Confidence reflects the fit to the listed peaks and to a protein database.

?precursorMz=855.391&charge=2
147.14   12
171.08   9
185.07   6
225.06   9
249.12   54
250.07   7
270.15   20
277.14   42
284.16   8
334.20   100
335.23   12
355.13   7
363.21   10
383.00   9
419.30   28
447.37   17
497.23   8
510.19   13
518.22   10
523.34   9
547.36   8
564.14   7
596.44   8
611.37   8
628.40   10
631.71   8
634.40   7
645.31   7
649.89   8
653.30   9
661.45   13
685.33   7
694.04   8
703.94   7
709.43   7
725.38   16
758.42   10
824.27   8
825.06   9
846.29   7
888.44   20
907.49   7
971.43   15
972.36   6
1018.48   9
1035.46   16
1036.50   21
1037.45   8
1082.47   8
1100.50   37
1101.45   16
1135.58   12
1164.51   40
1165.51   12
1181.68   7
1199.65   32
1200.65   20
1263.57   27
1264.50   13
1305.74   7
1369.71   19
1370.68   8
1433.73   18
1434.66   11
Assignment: YLGLVEM[Oxidation]YNTM[Oxidation]TDK [99%]
Molecular formula: C74H116N16O26S2
Calculated monoisotopic mass: 1708.7688 Da
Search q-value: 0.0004
Precursor neutral mass: 1708.767 Da
Annotation: y(1) (147.14) | a(2) (249.12) | b(2) (277.14) | b(3) (334.20) | y(3) (363.21) | a(4) (419.30) | b(4) (447.37) | y(4) (510.19) | y(8)++ (518.22) | y(5) (611.37) | y(6) (725.38) | prec-H2O++ (846.29) | y(7) (888.44) | y(8)-NH3 (1018.48) | y(8) (1035.46) | b(9)-NH3 (1082.47) | y(9) (1164.51) | y(9) iso1 (1165.51) | b(10) (1200.65) | y(10) (1263.57) | y(10) iso1 (1264.50) | y(12) (1433.73) | y(12) iso1 (1434.66)

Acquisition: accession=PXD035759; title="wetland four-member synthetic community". Conditions of this sample: organism: Ruminiclostridium cellulolyticum + Desulfovibrio vulgaris + Methanospirillum hungatei + Methanosaeta concilii; strain: H10 + Hildenborough + JF-1 + GP6; material: cells (quad-culture cell pellet); medium: modified VM medium with 10 g/L cellulose. Proteolytic enzyme: trypsin. Instrument and fragmentation method: LTQ Orbitrap Elite, HCD. Fragment m/z values are accurate only to about 0.5.